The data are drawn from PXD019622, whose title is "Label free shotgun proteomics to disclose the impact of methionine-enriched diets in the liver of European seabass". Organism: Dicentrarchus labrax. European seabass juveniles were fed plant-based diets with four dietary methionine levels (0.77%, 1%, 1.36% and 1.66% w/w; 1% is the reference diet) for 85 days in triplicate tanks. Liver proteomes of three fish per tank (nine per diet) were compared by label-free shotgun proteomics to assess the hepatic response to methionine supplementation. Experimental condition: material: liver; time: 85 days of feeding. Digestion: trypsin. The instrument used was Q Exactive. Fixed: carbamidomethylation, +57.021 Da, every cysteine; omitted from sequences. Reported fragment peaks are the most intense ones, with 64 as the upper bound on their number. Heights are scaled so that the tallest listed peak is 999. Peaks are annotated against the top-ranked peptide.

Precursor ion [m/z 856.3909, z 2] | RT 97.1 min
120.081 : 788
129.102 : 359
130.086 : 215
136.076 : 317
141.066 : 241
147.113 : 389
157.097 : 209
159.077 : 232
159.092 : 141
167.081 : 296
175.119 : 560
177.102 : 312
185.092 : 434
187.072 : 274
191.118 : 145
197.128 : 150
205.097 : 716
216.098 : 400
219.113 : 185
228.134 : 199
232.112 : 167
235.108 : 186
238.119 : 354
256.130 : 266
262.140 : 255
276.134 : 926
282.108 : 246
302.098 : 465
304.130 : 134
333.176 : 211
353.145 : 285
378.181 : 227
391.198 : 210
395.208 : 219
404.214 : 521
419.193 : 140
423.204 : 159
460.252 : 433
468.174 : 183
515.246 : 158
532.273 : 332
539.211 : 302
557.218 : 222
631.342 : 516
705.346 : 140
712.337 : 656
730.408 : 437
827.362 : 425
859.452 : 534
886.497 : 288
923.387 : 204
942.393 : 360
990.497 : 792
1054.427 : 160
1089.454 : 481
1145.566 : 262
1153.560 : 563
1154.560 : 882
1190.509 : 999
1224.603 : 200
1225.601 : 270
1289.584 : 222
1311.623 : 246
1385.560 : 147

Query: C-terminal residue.
R, arginine.

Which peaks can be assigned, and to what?
| m/z | ion |
|---|---|
| 175.119 | y1 +R |
| 460.252 | y4 +AVD |
| 712.337 | y6 +HD |
| 827.362 | y7 +D |
| 942.393 | y8 +D |
| 1089.454 | y9 +F |
| 1190.509 | y10 +T |
| 1289.584 | y11 +V |
| 205.097 | b2 +GF |
| 276.134 | b3 +A |
| 423.204 | b4 +F |
| 177.102 | a2 |
| 395.208 | a4 |
| 120.081 | F immonium |

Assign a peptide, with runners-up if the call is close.
1. GFAFVTFDDHDAVDR (prob. 99%)

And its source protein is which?
RRM domain-containing protein (hnrnpa1b, A0A8C4GFK1), residues 146 to 160.